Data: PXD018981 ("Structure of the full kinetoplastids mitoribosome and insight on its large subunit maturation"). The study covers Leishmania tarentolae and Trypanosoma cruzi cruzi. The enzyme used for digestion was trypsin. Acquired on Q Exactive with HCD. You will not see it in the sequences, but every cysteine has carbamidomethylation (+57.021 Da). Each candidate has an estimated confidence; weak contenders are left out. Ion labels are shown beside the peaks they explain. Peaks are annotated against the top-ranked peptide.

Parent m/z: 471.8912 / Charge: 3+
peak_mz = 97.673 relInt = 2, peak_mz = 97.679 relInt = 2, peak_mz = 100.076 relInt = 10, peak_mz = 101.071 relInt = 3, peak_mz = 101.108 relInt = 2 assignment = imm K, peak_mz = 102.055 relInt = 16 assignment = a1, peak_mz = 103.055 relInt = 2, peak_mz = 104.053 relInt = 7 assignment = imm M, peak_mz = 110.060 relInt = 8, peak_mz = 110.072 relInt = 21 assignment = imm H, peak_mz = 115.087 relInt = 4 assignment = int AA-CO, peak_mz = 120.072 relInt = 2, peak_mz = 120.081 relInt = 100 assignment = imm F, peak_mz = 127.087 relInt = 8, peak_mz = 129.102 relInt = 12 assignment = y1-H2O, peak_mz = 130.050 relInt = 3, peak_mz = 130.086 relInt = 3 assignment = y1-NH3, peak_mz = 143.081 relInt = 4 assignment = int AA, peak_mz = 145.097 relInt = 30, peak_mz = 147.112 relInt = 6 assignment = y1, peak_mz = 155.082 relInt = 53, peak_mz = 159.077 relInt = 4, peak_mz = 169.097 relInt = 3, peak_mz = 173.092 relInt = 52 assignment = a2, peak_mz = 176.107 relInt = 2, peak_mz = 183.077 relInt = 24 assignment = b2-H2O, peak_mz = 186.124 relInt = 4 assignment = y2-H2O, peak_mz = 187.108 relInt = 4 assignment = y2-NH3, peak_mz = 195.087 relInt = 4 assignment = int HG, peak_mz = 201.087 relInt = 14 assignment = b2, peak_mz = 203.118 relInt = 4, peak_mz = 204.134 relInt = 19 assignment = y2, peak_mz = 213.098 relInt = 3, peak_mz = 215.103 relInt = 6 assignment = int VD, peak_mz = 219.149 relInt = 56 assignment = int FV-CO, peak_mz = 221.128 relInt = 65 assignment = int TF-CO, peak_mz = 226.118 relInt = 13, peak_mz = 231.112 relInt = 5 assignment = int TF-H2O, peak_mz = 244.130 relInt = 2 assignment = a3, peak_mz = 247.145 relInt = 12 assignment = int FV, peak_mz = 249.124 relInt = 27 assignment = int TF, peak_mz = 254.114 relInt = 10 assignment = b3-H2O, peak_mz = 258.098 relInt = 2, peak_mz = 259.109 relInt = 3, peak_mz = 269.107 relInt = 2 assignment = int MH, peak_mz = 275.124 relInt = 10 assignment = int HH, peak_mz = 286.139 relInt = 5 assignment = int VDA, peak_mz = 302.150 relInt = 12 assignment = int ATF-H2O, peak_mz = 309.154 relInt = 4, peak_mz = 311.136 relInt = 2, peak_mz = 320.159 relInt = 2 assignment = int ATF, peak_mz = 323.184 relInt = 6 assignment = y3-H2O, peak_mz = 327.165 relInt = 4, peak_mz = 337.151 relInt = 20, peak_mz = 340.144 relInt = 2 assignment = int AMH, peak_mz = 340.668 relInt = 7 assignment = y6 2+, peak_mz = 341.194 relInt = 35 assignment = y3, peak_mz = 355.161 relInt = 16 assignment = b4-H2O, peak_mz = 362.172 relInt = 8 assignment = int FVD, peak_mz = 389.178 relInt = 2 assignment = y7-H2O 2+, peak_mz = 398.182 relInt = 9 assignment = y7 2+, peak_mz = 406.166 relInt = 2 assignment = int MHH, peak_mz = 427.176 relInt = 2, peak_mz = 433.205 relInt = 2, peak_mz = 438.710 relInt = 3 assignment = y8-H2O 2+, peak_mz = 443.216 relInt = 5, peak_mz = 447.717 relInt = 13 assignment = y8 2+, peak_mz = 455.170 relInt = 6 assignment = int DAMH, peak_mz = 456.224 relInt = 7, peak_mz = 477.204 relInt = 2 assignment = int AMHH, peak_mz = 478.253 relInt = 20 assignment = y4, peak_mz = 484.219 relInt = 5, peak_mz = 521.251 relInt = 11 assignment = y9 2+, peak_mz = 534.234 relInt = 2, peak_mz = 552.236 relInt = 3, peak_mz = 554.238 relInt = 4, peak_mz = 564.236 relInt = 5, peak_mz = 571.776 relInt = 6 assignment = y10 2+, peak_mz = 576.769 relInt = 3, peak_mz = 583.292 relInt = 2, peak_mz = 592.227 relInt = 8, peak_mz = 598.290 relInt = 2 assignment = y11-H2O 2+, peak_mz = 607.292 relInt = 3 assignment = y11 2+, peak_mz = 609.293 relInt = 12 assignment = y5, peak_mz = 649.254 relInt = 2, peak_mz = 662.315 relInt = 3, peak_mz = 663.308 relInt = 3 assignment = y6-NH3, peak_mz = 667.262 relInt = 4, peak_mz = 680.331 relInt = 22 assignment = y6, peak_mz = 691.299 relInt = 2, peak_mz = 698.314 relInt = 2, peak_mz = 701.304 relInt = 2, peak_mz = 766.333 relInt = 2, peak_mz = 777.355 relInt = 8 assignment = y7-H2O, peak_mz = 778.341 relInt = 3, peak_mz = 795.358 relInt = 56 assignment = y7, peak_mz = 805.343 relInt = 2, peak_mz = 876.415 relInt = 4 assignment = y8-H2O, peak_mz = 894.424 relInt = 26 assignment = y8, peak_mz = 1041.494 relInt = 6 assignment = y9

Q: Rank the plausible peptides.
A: EAATFVDAMHHGK (99%)

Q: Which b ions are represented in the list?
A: b2.

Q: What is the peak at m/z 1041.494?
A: The ion observed at m/z 1041.494 is y9. It represents the last 9 residues (FVDAMHHGK), charge 1+.

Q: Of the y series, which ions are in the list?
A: y1, y2, y3, y4, y5, y6, y7, y8, y9, y10 and y11.

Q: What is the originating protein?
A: Pentacotripeptide-repeat region of PRORP domain-containing protein (LtaPh_2904451, A0A640KL19, Leishmania tarentolae), residues 103 to 115.